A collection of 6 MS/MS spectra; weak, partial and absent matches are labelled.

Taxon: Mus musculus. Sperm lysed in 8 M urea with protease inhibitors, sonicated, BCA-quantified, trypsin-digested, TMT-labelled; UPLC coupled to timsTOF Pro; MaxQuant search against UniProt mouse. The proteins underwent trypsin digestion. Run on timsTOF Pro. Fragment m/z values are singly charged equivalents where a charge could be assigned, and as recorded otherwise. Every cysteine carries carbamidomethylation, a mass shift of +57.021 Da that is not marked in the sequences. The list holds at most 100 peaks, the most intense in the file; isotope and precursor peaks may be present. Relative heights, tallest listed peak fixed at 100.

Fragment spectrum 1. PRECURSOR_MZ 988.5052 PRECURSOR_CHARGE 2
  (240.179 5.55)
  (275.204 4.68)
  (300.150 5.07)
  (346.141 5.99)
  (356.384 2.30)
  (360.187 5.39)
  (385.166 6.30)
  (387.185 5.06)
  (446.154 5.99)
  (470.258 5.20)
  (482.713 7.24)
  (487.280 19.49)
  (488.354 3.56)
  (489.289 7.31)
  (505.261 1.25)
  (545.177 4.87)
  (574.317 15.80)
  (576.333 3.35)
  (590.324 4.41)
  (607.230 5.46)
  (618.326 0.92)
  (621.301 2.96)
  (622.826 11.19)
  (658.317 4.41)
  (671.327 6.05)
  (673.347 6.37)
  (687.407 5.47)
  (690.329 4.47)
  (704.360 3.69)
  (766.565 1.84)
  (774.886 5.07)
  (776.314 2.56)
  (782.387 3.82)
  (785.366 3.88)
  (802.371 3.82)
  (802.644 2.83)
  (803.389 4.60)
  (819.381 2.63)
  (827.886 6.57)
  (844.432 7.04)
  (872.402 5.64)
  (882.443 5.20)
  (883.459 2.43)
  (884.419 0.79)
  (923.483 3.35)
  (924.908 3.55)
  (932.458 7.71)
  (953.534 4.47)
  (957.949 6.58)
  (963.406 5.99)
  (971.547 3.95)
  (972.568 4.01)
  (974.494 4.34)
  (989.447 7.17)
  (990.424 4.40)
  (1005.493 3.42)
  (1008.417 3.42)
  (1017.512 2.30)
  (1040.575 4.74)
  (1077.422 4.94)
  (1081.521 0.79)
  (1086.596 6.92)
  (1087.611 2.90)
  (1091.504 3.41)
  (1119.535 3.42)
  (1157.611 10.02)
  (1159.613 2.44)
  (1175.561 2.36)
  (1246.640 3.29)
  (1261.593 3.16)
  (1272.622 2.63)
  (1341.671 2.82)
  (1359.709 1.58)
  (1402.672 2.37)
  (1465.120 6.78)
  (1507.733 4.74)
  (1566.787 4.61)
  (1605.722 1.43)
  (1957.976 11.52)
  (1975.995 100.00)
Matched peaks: y2 at 275.204, b5 at 470.258, y4 at 487.280, y5 at 574.317, y12 2+ at 622.826, y13-H2O 2+ at 671.327, y6 at 687.407, y15 2+ at 782.387, b8 at 819.381, b9-H2O at 872.402, y17 2+ at 882.443, y9-H2O at 953.534, y9 at 971.547, y10 at 1086.596, y11 at 1157.611, b12 at 1175.561, y13-H2O at 1341.671, b14 at 1402.672, precursor at 1975.995
ID: LVAEGFDSAN[Deamidated]GINISPDKK (high, 98%)
Calculated mass: 1974.9898 Da; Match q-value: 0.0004; Observed mass: 1974.996 Da

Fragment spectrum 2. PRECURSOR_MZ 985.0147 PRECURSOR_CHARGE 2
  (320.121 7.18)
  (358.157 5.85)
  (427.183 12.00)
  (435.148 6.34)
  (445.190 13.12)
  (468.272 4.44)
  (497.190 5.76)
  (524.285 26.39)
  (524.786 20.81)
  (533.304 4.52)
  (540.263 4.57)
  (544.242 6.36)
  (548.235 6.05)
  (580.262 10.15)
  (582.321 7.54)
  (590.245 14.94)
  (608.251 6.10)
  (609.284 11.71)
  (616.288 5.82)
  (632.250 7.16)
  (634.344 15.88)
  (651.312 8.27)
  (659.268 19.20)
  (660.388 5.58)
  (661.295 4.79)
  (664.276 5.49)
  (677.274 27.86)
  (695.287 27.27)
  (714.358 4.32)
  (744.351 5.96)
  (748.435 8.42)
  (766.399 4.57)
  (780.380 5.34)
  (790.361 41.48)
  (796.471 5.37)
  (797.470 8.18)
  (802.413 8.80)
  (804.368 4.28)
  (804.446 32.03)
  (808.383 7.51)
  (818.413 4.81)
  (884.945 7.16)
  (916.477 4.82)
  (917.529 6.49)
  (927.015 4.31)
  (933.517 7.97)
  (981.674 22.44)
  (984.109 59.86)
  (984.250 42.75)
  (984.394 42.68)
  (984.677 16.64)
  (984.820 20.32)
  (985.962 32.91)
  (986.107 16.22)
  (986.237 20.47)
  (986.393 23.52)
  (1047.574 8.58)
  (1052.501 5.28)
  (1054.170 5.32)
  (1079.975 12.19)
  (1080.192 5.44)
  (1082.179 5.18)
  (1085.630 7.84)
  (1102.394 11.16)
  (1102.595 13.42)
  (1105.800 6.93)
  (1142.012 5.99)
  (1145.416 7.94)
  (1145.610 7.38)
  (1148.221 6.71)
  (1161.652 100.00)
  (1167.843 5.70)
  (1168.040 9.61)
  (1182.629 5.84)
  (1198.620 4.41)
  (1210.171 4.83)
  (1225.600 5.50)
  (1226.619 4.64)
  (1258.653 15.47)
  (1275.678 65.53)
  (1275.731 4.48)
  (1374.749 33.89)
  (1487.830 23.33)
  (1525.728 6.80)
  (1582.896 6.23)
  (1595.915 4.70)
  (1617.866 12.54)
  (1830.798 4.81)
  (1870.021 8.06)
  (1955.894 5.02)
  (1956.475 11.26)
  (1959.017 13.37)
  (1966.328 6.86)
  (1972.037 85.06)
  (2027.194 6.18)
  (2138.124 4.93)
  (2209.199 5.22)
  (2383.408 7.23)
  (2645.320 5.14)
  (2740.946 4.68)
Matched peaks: b3 at 358.157, b4-H2O at 427.183, b4 at 445.190, y10-NH3 2+ at 524.285, y10-NH3 2+ isotope at 524.786, a5 at 580.262, b5-H2O at 590.245, b5 at 608.251, y6 at 660.388, b6-H2O at 677.274, b6 at 695.287, a7 at 780.380, b7-H2O at 790.361, y8 at 804.446, b7 at 808.383, y9 at 917.529, y10-NH3 at 1047.574, b9 at 1052.501, y11 at 1161.652
ID: ELN[Deamidated]SYSIPFLGSDISVVK (fairly high, 85%)
Calculated mass: 1968.0092 Da; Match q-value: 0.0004; Observed mass: 1968.015 Da

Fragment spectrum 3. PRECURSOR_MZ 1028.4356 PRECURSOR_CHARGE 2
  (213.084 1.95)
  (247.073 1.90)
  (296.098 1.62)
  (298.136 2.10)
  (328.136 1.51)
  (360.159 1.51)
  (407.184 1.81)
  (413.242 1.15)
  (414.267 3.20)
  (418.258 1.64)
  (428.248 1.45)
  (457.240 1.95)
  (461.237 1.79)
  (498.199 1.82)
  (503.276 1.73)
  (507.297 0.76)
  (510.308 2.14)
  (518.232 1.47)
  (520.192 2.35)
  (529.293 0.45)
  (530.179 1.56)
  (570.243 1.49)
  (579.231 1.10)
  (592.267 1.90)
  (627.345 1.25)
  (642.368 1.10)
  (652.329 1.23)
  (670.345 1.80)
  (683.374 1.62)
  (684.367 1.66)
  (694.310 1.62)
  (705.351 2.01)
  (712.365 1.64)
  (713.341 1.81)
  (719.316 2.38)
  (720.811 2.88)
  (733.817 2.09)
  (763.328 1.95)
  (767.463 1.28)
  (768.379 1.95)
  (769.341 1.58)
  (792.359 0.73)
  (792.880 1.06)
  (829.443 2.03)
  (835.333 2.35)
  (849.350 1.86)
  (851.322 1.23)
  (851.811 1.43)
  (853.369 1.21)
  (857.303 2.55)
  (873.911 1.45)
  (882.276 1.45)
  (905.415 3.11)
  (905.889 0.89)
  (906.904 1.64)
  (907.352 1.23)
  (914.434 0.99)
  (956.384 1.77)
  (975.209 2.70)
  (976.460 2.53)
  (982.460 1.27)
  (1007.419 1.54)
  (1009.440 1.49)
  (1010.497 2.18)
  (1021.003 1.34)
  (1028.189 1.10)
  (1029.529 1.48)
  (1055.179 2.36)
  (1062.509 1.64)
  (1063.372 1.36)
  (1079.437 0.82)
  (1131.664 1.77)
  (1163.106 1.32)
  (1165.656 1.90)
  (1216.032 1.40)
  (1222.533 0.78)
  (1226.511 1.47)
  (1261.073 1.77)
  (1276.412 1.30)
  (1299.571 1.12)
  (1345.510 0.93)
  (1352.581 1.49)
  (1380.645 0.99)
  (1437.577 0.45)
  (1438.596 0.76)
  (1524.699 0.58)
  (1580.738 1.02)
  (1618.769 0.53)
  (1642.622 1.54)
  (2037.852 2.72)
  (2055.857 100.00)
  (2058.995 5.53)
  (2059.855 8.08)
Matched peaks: b2 at 247.073, b3 at 360.159, y4 at 414.267, b4 at 520.192, y5 at 529.293, y7 at 683.374, y13 2+ at 719.316, b7 at 857.303, y16 2+ at 905.415, b14 at 1642.622, precursor at 2055.857
ID: MDICVSECPCVGPDGLPK with a sodium ion in place of a proton (+21.982 Da) (unlocalised) (very low, 25%)
Observed mass: 2054.857 Da

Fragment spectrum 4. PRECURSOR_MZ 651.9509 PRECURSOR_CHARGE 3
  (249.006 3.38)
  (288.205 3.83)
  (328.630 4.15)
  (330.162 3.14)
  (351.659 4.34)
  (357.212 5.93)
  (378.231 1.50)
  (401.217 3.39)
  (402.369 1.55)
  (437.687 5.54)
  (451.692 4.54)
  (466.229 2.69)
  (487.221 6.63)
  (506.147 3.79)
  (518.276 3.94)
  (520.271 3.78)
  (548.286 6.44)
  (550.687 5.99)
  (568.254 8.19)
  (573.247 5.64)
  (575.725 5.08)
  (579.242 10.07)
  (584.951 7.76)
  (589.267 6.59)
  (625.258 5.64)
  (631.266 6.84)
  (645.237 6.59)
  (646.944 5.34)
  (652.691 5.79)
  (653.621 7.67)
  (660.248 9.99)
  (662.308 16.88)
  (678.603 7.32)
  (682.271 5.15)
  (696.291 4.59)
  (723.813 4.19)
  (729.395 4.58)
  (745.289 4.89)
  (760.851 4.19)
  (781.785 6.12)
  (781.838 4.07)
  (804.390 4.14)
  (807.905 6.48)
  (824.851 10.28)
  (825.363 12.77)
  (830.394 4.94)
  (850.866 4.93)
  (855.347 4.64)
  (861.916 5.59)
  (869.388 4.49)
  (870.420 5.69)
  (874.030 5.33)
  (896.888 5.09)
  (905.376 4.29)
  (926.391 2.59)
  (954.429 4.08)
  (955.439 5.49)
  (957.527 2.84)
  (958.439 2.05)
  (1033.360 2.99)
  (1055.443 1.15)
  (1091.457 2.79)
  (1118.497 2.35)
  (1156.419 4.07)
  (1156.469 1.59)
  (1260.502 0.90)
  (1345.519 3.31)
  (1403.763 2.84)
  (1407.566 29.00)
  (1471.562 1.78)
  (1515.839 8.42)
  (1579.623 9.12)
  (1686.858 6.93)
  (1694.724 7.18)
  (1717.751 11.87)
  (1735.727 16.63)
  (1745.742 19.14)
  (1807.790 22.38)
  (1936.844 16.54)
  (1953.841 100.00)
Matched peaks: y2 at 288.205, y6 at 662.308, y14 2+ at 824.851, y8 at 954.429, b12 at 1407.566, b14 at 1579.623, y15-H2O at 1717.751, y15 at 1735.727, precursor at 1953.841
ID: FASEIVDTVYEDGDSIR with a calcium ion in place of two protons (+37.947 Da) (unlocalised) (very low, 25%)
Observed mass: 1952.831 Da

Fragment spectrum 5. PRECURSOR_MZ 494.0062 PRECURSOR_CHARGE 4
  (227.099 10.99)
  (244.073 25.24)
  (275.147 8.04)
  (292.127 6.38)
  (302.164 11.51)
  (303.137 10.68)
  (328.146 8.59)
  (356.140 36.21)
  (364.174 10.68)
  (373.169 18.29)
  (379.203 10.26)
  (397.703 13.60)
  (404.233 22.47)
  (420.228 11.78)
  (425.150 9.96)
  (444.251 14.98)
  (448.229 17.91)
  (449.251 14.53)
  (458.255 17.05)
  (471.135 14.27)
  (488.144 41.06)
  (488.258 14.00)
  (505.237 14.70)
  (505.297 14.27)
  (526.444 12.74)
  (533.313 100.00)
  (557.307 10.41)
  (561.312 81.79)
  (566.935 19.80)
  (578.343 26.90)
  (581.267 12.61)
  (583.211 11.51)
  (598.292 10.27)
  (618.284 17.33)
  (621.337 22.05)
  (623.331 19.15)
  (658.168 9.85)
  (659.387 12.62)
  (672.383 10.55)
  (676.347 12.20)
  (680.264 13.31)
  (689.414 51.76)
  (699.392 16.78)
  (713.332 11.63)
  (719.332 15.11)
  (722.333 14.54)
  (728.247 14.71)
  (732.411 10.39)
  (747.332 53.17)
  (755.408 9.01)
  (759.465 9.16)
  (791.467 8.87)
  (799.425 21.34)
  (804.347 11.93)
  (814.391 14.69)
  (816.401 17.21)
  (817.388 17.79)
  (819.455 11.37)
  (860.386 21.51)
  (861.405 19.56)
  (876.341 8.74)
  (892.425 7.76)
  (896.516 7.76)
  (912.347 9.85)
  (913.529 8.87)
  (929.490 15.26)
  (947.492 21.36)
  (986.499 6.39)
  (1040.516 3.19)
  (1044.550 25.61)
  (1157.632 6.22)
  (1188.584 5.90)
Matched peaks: internal YAG at 292.127, b2-H2O at 302.164, b4 at 448.229, b8-H2O 2+ at 449.251, y4 at 458.255, b5 at 561.312, y5 at 618.284, b6-NH3 at 672.383, b6 at 689.414, y6 at 719.332, b14-NH3 2+ at 814.391, y7 at 816.401, y8 at 929.490, y9-H2O at 1040.516, b9 at 1044.550, b10 at 1157.632
ID: RYAGLKPEELPTCES[Dehydrated]LK (low, 40%) / RYAGLKPEELPTCE[Dehydrated]SLK (very low, 30%) / RYAGLKPEELPT[Dehydrated]CESLK (very low, 15%)
Same sequence; the site is what is uncertain.
Observed mass: 1971.996 Da

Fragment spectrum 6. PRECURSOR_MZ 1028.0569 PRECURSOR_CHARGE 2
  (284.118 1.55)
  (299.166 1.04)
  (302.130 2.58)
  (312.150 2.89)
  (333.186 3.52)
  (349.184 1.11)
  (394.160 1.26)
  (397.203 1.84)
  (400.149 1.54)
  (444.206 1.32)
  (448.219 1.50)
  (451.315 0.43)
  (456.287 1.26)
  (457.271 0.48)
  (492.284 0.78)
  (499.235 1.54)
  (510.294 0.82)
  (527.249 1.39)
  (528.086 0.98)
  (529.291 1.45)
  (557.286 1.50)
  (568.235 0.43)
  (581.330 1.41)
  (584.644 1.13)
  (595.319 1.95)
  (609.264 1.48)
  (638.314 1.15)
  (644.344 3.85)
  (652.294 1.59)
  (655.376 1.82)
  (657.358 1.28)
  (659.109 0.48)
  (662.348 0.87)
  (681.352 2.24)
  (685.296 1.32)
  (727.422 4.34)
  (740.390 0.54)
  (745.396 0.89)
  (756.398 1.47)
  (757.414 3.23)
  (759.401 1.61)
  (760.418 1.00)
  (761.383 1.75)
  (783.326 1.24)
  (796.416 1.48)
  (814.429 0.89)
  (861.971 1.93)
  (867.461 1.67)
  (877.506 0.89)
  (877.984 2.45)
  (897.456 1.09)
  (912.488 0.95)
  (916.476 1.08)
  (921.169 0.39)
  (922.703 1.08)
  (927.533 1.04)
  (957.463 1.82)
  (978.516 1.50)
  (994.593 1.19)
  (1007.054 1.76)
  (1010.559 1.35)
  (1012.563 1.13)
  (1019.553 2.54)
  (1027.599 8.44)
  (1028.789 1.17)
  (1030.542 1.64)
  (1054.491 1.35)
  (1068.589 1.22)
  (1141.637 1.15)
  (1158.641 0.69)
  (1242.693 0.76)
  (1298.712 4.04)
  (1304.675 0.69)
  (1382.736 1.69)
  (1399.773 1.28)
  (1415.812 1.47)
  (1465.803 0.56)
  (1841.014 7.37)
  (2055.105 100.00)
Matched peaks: b3 at 302.130, y2 at 333.186, b4-H2O at 397.203, y3 at 448.219, y5 at 644.344, b7-NH3 at 740.390, y6 at 745.396, b7 at 757.414, b8-H2O at 796.416, b8 at 814.429, b17 2+ at 861.971, y16 2+ at 877.506, b9-H2O at 897.456, y17-NH3 2+ at 912.488, y18 2+ at 978.516, y9 at 1012.563, precursor-NH3 2+ at 1019.553, y12 at 1298.712, y13-NH3 at 1382.736, y13 at 1399.773, y17 at 1841.014, precursor at 2055.105
ID: VDSLQLTGTKPVATPVDWK (high, 99%)
Calculated mass: 2054.1048 Da; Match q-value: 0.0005; Observed mass: 2054.099 Da